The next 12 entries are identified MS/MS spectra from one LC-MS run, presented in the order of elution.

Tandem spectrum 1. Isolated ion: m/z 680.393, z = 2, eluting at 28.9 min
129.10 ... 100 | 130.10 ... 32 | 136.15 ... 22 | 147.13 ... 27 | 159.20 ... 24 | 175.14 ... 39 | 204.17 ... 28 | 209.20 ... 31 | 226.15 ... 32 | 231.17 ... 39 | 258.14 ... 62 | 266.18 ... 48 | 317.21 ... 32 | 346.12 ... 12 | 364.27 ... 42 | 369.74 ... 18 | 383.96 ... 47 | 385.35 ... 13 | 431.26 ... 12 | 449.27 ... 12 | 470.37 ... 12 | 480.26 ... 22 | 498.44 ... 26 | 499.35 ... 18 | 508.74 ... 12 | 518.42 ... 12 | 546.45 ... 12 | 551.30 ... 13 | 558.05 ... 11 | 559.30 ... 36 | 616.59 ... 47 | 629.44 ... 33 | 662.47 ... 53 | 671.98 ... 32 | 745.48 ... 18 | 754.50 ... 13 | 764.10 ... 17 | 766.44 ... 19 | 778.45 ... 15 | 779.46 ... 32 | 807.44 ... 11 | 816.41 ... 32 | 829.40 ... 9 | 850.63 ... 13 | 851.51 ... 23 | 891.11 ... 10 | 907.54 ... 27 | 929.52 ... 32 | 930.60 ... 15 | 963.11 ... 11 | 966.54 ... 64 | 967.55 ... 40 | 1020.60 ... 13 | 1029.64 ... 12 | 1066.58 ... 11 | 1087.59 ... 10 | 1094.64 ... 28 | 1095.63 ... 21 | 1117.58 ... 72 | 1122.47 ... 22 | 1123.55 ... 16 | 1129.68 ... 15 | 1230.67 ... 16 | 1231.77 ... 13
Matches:
  KHKPDFISLFK | secure
Modifications: none
Organism: Homo sapiens
Residues the ladder does not order: P4-D5, F6-L9
Fragment annotation: y1-H2O 129.10, y1 147.13, b2 266.18, y10^2 616.59, y6 754.50, y7-H2O 851.51, y8 966.54, y8 M+1 967.55, b9 1066.58, y9 1094.64, y9 M+1 1095.63

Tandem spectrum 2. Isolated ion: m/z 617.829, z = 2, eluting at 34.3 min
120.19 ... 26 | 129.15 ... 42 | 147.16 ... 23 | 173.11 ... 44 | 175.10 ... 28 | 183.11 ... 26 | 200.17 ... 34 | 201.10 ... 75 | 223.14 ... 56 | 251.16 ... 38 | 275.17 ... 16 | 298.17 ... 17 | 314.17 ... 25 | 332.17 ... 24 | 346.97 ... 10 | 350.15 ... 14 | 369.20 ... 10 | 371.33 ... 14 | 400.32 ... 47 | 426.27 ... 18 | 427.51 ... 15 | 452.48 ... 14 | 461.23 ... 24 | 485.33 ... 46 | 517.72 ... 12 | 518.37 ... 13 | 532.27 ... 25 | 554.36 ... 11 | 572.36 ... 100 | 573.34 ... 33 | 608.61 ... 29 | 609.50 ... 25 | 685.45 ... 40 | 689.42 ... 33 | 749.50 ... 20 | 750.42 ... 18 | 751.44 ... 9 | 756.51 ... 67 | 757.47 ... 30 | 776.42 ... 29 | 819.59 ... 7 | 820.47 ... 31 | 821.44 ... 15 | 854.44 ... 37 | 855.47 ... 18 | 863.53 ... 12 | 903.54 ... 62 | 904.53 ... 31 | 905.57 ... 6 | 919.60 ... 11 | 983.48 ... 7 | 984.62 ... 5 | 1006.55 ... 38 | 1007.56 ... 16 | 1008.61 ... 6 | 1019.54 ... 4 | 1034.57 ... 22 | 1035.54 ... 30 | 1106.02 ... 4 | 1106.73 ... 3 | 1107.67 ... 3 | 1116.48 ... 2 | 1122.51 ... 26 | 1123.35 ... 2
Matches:
  EAMFALPAEKK | secure
Modifications: none
Organism: Homo sapiens
Residues the ladder does not order: E1-A2, P7-E9
Fragment annotation: imm. F 120.19, y1-H2O 129.15, y1 147.16, a2 173.11, b2-H2O 183.11, b2 201.10, y2 275.17, b3-H2O 314.17, b3 332.17, y8^2 452.48, b4-H2O 461.23, y9^2 517.72, b5-H2O 532.27, y5-H2O 554.36, y5 572.36, y5 M+1 573.34, y6 685.45, y7 756.51, y7 M+1 757.47, y8 903.54, y8 M+1 904.53, y9 1034.57

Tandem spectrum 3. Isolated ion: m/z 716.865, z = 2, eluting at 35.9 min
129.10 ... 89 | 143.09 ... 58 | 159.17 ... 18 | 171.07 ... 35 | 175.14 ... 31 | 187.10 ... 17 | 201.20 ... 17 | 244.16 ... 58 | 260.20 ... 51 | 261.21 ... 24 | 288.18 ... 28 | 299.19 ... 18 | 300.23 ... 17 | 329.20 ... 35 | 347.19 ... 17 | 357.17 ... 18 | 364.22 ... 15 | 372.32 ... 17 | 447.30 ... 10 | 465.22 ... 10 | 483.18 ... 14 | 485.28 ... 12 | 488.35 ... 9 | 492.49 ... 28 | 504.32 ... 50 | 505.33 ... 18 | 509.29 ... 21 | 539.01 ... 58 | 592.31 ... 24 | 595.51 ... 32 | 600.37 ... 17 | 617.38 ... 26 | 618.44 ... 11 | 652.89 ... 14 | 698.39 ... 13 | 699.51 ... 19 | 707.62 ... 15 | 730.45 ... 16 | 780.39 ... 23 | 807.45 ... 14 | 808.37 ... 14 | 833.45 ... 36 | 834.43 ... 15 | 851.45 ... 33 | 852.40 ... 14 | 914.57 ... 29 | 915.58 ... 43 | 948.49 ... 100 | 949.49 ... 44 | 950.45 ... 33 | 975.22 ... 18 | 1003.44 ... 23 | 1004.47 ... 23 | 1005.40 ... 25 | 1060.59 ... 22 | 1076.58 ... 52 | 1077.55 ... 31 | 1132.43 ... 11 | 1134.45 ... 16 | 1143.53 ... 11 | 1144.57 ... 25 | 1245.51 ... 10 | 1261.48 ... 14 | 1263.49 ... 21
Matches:
  GADIKDCLIGSGQR | probable
Organism: Homo sapiens
Fragment annotation: b2 129.10, y1 175.14, b3 244.16, a4 329.20, b4 357.17, y4 447.30, b5 485.28, y5 504.32, y5 M+1 505.33, y10^2 539.01, y11^2 595.51, b6 600.37, y6 617.38, y6 M+1 618.44, y12^2 652.89, y7 730.45, y8 833.45, y8 M+1 834.43, y9 948.49, y9 M+1 949.49, y10 1076.58, y10 M+1 1077.55

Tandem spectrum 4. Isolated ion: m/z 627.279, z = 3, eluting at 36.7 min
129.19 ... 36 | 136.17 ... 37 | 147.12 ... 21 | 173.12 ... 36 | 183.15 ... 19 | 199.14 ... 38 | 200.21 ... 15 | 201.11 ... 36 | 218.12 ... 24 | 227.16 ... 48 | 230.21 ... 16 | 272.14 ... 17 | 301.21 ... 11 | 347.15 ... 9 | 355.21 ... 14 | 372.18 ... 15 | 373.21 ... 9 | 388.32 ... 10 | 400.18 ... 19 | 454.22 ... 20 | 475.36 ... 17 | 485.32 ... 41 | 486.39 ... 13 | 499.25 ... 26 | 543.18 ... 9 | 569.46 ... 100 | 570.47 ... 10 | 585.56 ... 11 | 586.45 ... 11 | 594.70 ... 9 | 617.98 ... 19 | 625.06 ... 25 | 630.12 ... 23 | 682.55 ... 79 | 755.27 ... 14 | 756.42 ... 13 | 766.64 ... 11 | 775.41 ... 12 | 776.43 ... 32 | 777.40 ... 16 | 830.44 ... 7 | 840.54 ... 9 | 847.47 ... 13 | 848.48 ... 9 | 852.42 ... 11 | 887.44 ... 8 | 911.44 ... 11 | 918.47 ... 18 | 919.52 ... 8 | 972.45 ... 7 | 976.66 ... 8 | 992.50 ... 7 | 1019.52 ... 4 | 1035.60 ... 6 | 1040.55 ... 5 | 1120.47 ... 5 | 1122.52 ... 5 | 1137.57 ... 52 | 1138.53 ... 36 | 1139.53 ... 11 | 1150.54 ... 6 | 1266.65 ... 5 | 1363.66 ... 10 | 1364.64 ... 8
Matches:
  EACNVPEPEEKFNMDK | probable
Organism: Homo sapiens
Fragment annotation: y1-H2O 129.19, y1 147.12, a2 173.12, b2-H2O 183.15, b2 201.11, b4-H2O 400.18, b9^2 485.32, b5-H2O 499.25, y9^2 569.46, y11^2 682.55, y14^2 or b8 840.54, y7 911.44, y8 1040.55, y9-NH3 1120.47, y9 1137.57, y9 M+1 1138.53, y10 1266.65, y11 1363.66, y11 M+1 1364.64

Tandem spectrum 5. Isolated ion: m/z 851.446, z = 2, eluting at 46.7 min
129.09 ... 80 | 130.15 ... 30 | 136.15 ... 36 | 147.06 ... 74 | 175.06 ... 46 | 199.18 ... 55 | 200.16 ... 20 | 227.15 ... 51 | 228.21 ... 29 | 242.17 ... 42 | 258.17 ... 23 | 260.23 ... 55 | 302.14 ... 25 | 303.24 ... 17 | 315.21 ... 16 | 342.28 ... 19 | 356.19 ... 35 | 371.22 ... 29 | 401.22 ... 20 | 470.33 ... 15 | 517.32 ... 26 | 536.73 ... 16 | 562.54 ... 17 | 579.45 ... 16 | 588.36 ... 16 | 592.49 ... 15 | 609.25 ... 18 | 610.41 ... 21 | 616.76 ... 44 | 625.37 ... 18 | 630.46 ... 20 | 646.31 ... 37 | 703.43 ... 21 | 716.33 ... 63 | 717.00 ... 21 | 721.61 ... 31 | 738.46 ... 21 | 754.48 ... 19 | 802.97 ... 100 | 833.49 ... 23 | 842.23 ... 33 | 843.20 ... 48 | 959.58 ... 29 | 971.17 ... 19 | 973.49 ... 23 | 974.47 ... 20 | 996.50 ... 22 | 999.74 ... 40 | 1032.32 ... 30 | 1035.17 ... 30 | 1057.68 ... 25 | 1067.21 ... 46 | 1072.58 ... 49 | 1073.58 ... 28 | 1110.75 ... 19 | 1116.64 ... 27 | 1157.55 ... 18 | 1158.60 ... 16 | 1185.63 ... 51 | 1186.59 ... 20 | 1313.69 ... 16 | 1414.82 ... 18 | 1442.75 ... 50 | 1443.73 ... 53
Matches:
  LIEDGRGCEVIQEIK | probable
Organism: Homo sapiens
Fragment annotation: y1-H2O 129.09, y1 147.06, a2 199.18, b2 227.15, y2-H2O 242.17, y2 260.23, b3 356.19, y3-H2O or b7^2 371.22, y4 517.32, y11^2 616.76, y5 630.46, y13^2 738.46, parent-H2O^2 842.23, b9 973.49, b10 1072.58, b10 M+1 1073.58, y10-NH3 or a11 1157.55, b11 1185.63, b11 M+1 1186.59, b12 1313.69, b13 1442.75, b13 M+1 1443.73

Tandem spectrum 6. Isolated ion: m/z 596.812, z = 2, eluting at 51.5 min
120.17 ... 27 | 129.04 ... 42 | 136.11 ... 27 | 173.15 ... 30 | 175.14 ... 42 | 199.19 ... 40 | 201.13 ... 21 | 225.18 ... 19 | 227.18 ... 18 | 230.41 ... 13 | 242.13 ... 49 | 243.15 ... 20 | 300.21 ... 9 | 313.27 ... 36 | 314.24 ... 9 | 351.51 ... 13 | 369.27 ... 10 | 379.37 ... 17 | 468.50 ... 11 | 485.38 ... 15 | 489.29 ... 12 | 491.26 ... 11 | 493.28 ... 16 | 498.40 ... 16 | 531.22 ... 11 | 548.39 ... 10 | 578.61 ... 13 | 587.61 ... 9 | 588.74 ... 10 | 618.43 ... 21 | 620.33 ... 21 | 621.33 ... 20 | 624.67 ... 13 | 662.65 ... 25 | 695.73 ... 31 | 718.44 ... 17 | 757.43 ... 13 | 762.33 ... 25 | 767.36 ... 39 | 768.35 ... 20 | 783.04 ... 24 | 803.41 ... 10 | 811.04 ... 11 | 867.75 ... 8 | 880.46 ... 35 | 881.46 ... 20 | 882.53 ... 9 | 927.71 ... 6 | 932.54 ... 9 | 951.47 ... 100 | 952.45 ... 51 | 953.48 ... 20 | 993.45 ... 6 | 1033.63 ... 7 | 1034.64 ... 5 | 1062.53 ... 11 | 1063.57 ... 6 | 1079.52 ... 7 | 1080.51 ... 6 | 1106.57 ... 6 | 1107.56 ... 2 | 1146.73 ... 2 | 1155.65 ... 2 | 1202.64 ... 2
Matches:
  IQALFENAMR | secure
Modifications: none
Organism: Homo sapiens
Residues the ladder does not order: N7-M9
Fragment annotation: imm. F 120.17, y1 175.14, b2-NH3 225.18, b2 242.13, b3 313.27, y4 491.26, y5 620.33, y6 767.36, y6 M+1 768.35, y7 880.46, y7 M+1 881.46, y8 951.47, y8 M+1 952.45, y9-NH3 1062.53, y9-NH3 M+1 1063.57, y9 1079.52

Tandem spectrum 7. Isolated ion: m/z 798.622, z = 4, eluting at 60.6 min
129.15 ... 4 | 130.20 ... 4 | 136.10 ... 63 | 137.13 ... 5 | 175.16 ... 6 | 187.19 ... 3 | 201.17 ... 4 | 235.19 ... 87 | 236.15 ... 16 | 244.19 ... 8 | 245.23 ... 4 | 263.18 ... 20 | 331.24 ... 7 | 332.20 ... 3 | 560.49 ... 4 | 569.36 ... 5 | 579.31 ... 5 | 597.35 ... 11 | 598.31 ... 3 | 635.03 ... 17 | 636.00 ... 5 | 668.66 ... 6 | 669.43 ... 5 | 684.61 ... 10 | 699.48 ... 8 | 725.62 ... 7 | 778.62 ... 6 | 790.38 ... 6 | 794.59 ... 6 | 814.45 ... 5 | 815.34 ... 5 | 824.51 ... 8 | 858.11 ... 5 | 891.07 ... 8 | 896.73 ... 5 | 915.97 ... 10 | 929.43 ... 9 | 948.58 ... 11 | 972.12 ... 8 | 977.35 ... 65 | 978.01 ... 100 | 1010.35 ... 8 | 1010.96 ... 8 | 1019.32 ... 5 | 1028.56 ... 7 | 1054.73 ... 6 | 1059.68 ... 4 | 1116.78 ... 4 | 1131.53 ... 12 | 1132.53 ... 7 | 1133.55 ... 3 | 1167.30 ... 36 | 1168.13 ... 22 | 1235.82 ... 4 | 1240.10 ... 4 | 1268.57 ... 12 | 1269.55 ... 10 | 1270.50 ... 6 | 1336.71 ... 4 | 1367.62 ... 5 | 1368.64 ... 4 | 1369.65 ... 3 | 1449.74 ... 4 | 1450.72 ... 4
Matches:
  YVSGDVTHPQAGAEDALIVHCVDDSGHWGR | probable
Organism: Homo sapiens
Fragment annotation: imm. Y 136.10, y1 175.16, a2 235.19, b2 263.18, y11^2 635.03, y12^2 684.61, y6 699.48, y7 814.45, y8 929.43, y27^3 948.58, y28^3 977.35, y9 1028.56, y20^2 1054.73, y10 1131.53, y10 M+1 1132.53, y22^2 1167.30, y23^2 1235.82, y11 1268.57, y11 M+1 1269.55, y12 1367.62, y12 M+1 1368.64

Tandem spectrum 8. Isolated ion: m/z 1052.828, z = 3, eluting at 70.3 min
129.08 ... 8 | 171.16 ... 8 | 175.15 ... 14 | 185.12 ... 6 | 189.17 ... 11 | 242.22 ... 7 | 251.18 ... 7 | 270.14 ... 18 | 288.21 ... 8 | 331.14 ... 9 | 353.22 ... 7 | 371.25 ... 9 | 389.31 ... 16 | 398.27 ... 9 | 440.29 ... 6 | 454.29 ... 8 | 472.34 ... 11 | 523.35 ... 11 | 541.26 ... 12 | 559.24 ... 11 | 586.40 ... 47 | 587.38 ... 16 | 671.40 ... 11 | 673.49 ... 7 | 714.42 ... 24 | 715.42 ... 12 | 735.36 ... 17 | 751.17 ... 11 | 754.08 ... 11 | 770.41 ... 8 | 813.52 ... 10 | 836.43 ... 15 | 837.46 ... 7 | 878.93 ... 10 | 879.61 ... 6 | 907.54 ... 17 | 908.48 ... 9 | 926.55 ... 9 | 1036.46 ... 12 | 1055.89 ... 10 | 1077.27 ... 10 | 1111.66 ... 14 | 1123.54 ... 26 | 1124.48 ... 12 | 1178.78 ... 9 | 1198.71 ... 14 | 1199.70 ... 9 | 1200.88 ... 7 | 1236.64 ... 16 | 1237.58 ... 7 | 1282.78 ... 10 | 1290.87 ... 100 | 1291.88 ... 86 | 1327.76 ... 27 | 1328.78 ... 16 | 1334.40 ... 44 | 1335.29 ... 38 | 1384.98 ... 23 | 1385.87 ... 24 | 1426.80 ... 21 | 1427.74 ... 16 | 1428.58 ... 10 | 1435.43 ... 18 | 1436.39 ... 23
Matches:
  TSVTTSPQSDMMREQLQLSEATGTCLGER | probable
Organism: Homo sapiens
Fragment annotation: b2-H2O 171.16, y1 175.15, b2 189.17, b3-H2O 270.14, b3 288.21, b4-H2O 371.25, b4 389.31, y9^2 454.29, b5-H2O 472.34, y7 735.36, y8 836.43, y8 M+1 837.46, y9 907.54, y9 M+1 908.48, y10 1036.46, y19^2 1077.27, y11 1123.54, y11 M+1 1124.48, y12 1236.64, y12 M+1 1237.58, y23^2 or b24^2 1290.87, y24^2 1334.40, y25^2 1384.98, y26^2 1435.43

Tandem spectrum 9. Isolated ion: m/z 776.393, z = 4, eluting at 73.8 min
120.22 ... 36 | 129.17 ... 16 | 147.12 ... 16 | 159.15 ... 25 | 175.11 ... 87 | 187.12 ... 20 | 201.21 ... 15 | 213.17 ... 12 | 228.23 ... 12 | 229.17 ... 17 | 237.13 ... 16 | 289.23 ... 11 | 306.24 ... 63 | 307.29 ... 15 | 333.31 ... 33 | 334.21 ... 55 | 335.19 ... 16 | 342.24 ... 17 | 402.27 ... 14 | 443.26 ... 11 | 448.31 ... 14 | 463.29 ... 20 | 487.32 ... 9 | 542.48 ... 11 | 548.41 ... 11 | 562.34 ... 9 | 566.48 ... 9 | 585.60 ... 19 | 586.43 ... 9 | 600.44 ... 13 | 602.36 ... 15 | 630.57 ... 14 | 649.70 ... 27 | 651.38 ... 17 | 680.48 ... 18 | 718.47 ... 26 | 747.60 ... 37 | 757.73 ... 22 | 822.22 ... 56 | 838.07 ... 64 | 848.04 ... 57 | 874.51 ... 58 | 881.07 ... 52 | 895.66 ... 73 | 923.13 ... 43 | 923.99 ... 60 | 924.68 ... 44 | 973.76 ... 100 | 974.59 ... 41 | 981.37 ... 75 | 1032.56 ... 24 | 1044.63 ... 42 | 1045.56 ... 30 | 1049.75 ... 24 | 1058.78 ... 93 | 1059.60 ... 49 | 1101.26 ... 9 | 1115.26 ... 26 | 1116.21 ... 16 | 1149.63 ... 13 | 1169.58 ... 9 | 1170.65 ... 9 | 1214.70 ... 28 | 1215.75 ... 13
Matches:
  GREGSLTGTKDQAPDEFVGLGLVGGNVDWK | secure
Modifications: none
Organism: Homo sapiens
Residues the ladder does not order: G1-S5, T7-A13, P14-D15, G21-L22, V23-G24, G25-V27
Fragment annotation: imm. F 120.22, y1-H2O 129.17, y1 147.12, imm. W 159.15, y2 333.31, y3 448.31, b5 487.32, b6 600.44, b18^3 630.57, b19^3 649.70, b13^2 651.38, y6 718.47, b15^2 757.73, b16^2 822.22, y8 874.51, b17^2 895.66, b19^2 973.76, y10 1044.63, y10 M+1 1045.56, b21-H2O^2 or y20-H2O^2 1049.75, y20^2 or b21^2 1058.78, b22^2 1115.26, y12 1214.70, y12 M+1 1215.75

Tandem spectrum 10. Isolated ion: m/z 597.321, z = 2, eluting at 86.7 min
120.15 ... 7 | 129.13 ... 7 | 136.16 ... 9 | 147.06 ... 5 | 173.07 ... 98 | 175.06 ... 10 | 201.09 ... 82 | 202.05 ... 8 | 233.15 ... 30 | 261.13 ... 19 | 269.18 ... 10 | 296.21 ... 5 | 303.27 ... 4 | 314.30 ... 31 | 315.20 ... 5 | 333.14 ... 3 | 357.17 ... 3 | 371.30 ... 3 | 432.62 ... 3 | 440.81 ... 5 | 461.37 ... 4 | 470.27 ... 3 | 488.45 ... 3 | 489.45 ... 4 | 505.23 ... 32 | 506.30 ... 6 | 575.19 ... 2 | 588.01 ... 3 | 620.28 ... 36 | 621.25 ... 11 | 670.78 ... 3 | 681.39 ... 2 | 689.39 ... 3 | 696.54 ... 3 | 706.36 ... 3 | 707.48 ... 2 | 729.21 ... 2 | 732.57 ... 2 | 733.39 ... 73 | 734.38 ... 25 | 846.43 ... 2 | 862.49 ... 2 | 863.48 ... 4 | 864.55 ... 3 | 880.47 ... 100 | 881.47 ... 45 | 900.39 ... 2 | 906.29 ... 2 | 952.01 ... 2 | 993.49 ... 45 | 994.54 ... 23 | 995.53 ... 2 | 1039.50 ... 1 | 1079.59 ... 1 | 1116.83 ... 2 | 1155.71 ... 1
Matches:
  SLLFLDNCLR | probable
Organism: Homo sapiens
Fragment annotation: imm. F 120.15, a2 173.07, y1 175.06, b2 201.09, b3-H2O 296.21, b3 314.30, y7^2 440.81, b4 461.37, y4 505.23, y4 M+1 506.30, y5 620.28, y5 M+1 621.25, b6 689.39, y6 733.39, y6 M+1 734.38, y7-H2O 862.49, y7-NH3 863.48, y7-NH3 M+1 864.55, y7 880.47, y7 M+1 881.47, y8 993.49, y8 M+1 994.54

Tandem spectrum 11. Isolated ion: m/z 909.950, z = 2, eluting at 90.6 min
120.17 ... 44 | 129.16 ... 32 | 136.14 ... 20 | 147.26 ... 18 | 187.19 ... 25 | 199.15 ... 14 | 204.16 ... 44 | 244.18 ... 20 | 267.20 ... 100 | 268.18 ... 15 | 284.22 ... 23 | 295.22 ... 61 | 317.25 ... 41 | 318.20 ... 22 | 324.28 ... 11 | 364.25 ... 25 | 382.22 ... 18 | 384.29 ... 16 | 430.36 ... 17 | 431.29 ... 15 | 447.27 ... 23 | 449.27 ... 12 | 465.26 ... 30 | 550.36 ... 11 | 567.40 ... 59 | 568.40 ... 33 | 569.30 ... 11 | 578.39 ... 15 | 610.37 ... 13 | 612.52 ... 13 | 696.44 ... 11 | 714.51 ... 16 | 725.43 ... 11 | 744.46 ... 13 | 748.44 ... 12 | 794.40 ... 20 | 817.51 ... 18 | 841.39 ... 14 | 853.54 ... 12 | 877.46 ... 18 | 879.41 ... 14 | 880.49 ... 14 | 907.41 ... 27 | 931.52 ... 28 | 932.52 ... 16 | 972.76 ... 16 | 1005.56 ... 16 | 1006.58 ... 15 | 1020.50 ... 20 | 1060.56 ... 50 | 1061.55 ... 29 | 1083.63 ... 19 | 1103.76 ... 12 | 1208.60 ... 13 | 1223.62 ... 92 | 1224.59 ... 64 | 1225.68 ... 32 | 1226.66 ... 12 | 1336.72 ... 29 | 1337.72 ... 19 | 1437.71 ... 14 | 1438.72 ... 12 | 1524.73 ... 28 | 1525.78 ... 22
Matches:
  FFSTLYENCFHILGK | probable
Organism: Homo sapiens
Fragment annotation: y1-H2O 129.16, imm. Y 136.14, y1 147.26, y2-NH3 187.19, y2 204.16, a2 267.20, b2 295.22, y3 317.25, b3-H2O 364.25, b3 382.22, y4 430.36, b4-H2O 465.26, y5-NH3 550.36, y5 567.40, b5-H2O 578.39, y10^2 612.52, y6-H2O 696.44, y6 714.51, y7 817.51, y8 931.52, y8 M+1 932.52, y9 1060.56, y9 M+1 1061.55, y10 1223.62, y10 M+1 1224.59, y11 1336.72, y11 M+1 1337.72, y12 1437.71, y12 M+1 1438.72, y13 1524.73, y13 M+1 1525.78

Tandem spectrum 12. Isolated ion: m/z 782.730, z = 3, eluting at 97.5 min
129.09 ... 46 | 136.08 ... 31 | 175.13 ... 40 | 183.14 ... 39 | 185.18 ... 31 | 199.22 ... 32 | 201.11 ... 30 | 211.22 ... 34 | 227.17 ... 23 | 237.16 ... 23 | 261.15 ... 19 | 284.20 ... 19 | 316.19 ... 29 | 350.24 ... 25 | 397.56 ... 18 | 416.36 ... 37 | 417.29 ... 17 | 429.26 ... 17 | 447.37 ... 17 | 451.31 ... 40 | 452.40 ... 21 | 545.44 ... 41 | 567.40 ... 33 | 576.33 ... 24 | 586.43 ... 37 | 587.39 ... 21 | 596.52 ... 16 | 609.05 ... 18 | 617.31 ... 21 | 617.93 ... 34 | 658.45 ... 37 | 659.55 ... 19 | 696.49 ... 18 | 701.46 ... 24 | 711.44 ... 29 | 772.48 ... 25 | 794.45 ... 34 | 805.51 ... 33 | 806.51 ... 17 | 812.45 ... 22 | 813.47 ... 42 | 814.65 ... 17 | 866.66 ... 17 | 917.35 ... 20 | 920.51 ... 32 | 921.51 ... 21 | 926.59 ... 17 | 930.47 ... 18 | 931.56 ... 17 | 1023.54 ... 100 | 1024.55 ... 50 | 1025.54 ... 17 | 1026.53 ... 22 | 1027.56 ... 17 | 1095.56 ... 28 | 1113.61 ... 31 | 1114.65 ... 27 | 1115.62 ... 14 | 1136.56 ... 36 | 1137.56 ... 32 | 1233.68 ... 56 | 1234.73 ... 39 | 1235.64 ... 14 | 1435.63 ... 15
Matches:
  VHLTPYTVDSPICDFLELQR | probable
Organism: Homo sapiens
Fragment annotation: imm. Y 136.08, y1 175.13, b2 237.16, b3 350.24, y3 416.36, b4 451.31, y4 545.44, y10^2 617.31, y5 658.45, y5 M+1 659.55, b6 711.44, b7-H2O 794.45, y6 805.51, y6 M+1 806.51, b7 812.45, y7 920.51, y7 M+1 921.51, y8 1023.54, y8 M+1 1024.55, b9 1026.53, b9 M+1 1027.56, b10-H2O 1095.56, b10 1113.61, b10 M+1 1114.65, y9 1136.56, y9 M+1 1137.56, y10 1233.68, y10 M+1 1234.73, y12 1435.63

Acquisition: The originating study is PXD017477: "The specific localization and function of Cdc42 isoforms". Biological source: Homo sapiens. The study asks whether the two splice isoforms of CDC42, the ubiquitous (CDC42u) and the brain isoform (CDC42b), bind different partners. GFP-tagged constitutively active forms of each isoform, and a GFP-only control, were expressed in HEK cells and pulled down with GFP-Trap beads. Co-precipitated proteins were identified by LC-MS/MS with 4 replicates per condition. The sample: strain: HEK; material: cell lysate; extract: GFP-Trap immunoprecipitation, on-bead trypsin/LysC digest; time: 2 days after transfection. The digestion used trypsin. The measurements used Orbitrap Fusion as the mass spectrometer and HCD for fragmentation. Fragment masses are of low resolution, good to about 0.5 m/z.